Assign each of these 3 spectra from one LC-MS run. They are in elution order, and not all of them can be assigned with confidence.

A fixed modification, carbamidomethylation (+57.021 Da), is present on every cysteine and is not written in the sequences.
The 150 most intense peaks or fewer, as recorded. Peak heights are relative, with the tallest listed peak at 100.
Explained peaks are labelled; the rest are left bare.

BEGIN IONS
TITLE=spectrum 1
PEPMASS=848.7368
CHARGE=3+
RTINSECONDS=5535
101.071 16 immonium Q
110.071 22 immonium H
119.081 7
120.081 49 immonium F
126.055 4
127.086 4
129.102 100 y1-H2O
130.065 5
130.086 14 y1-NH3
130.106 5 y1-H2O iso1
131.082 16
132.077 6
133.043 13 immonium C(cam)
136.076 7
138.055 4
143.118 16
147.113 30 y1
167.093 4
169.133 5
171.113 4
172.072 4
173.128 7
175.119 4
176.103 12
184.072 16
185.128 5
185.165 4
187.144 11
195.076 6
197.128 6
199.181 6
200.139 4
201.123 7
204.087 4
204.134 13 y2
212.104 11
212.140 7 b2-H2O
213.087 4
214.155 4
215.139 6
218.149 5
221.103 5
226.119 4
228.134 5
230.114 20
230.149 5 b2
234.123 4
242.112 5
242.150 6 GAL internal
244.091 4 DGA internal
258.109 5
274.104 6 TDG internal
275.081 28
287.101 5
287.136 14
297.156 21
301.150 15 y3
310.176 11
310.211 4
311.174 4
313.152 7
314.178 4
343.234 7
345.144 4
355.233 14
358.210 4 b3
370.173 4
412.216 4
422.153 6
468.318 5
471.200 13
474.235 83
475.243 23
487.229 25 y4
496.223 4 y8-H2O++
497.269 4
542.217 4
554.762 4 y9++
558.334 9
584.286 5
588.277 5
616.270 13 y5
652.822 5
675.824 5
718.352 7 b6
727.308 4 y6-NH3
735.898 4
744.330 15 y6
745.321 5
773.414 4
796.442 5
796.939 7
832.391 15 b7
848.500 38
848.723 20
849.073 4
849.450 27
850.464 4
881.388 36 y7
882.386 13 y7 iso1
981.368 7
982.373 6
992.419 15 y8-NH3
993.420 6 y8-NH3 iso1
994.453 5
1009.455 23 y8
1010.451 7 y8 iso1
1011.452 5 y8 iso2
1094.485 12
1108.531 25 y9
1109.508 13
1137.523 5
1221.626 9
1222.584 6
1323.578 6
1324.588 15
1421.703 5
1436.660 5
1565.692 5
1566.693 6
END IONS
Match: KTQTVCNFTDGALVQHQEWD[Dehydrated]GK
Conf.: probable

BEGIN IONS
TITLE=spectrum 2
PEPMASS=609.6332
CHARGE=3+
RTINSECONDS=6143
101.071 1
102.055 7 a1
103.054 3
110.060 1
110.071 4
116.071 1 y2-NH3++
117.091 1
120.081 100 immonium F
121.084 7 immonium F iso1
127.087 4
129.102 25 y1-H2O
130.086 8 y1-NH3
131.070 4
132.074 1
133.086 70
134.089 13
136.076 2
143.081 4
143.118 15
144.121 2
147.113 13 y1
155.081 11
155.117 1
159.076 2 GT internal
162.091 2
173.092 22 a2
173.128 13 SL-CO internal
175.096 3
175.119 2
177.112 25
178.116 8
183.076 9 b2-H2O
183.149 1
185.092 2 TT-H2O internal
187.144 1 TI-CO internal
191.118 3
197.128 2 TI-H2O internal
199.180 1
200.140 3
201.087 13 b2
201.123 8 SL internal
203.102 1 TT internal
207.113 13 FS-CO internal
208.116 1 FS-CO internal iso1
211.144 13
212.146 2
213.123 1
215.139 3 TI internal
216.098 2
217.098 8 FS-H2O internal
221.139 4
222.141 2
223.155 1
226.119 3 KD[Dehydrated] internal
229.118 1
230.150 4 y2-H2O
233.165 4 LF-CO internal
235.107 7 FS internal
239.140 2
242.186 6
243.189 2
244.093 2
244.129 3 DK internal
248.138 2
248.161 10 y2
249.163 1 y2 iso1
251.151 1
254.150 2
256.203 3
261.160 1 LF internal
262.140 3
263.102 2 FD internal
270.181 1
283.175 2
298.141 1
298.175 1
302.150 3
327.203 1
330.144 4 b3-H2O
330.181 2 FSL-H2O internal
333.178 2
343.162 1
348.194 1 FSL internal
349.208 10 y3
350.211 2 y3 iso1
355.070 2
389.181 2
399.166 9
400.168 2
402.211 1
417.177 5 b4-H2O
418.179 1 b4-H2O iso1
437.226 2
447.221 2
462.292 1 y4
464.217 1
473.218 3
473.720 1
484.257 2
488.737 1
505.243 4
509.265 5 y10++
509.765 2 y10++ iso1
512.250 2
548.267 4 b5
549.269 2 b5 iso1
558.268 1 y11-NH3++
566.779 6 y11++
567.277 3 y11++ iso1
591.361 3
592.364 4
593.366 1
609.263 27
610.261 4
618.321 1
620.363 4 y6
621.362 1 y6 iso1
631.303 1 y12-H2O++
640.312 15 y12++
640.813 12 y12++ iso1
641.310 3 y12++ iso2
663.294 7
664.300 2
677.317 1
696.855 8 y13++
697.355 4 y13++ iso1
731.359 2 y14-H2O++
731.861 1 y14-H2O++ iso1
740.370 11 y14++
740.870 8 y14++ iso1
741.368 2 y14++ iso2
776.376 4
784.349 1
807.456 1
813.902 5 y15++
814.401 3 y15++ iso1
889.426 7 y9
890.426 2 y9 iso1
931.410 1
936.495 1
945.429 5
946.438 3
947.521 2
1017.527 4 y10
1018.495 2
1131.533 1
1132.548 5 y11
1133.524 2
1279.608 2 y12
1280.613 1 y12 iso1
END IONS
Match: EAFSLFDKD[Dehydrated]GDGTITTK
Conf.: uncertain
Next best: EAFSLFDKDGD[Dehydrated]GTITTK, uncertain

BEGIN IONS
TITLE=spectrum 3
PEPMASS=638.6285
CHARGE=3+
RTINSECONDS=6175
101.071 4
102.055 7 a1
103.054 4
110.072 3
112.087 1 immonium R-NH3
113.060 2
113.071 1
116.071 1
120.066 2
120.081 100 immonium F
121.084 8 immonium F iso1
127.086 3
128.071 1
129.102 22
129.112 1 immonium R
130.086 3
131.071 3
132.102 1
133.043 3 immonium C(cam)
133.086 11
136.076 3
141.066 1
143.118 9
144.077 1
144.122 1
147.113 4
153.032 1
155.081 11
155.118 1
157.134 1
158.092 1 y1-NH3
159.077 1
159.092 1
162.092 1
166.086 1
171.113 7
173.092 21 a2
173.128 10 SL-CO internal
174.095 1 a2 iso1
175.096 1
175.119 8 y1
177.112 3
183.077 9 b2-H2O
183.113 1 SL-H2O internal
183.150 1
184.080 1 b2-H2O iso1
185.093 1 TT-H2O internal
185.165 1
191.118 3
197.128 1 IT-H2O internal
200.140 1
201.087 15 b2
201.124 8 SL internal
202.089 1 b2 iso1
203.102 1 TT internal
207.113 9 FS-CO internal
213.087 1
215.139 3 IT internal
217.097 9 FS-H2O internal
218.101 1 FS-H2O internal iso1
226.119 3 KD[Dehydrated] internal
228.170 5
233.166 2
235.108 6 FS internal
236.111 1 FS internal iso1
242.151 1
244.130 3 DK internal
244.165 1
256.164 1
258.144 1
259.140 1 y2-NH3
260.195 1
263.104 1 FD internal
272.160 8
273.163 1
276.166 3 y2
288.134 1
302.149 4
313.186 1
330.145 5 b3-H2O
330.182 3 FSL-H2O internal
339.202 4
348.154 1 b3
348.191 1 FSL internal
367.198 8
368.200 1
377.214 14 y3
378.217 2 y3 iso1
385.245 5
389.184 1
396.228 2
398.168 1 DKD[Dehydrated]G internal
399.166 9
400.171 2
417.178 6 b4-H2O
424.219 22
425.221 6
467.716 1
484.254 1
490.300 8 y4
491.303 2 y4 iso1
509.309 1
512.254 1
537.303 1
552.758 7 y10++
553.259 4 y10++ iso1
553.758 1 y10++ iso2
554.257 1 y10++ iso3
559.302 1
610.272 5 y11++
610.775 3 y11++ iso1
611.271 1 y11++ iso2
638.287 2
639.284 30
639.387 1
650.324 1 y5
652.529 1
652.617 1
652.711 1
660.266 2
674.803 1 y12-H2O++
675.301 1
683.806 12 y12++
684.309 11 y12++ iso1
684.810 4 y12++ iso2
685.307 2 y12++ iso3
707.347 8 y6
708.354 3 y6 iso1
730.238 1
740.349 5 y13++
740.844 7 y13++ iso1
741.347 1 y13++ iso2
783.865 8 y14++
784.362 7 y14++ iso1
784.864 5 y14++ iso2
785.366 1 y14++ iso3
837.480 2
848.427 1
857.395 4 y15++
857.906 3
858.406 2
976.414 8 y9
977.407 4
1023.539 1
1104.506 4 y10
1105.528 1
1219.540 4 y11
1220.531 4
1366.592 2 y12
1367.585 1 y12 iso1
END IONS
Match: EAFSLFDKD[Dehydrated]GDGCITTR
Conf.: uncertain
Next best: EAFSLFDKDGD[Dehydrated]GCITTR, uncertain

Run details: The sample is from Homo sapiens. Sample conditions: material: skin stratum corneum (tape strip); clinical group: actinic keratosis lesion. enzyme=trypsin. Spectra from Q Exactive, fragmentation method HCD.